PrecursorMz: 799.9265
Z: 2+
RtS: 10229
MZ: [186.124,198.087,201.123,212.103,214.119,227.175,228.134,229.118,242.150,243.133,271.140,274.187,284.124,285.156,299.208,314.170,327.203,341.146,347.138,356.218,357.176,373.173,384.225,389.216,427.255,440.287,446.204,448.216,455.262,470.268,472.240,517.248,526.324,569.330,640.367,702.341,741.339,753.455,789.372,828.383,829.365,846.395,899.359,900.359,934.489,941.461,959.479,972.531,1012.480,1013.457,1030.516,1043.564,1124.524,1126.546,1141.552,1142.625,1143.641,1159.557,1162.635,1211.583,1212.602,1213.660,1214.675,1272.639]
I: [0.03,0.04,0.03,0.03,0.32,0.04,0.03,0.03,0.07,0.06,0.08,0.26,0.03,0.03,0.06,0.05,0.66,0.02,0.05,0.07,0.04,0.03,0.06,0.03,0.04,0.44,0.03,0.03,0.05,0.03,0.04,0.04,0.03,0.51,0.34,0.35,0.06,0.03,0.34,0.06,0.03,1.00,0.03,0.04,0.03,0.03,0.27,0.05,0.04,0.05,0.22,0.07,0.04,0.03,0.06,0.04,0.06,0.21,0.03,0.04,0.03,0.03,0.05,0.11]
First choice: [Carbamyl]-AVLLEALGSPSEDVR, probability 99%
Formula: C68H115N19O25; Calculated monoisotopic mass: 1597.8312 Da; Precursor mass error: +4.6 ppm; Intensity explained: 80%; Neutral mass: 1597.838 Da; Stretches of unproven order: A1-V2, P10-E12, V14-R15
Peak labels: 186.124 = a2, 214.119 = b2, 227.175 = internal LL, 242.150 = internal ALG, 243.133 = internal LE, 274.187 = y2, 299.208 = a3, 314.170 = internal LEA, 327.203 = b3, 356.218 = internal LLE, 389.216 = y3, 427.255 = internal LLEA, 440.287 = b4, 569.330 = b5, 640.367 = b6, 702.341 = y6, 753.455 = b7, 789.372 = y7, 828.383 = y8-H2O, 829.365 = y8-NH3, 846.395 = y8, 941.461 = y9-H2O, 959.479 = y9, 1030.516 = y10, 1141.552 = y11-H2O, 1159.557 = y11, 1272.639 = y12

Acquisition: The sample material stems from Homo sapiens. Recorded for this sample: run type: fraction series; material: cell lysate tryptic digest; method: 2D SCX-RP UHPLC-MS/MS, long gradients; fraction: SCX flow-through. Proteolytic enzyme: trypsin. Tandem mass spectra were obtained by HCD.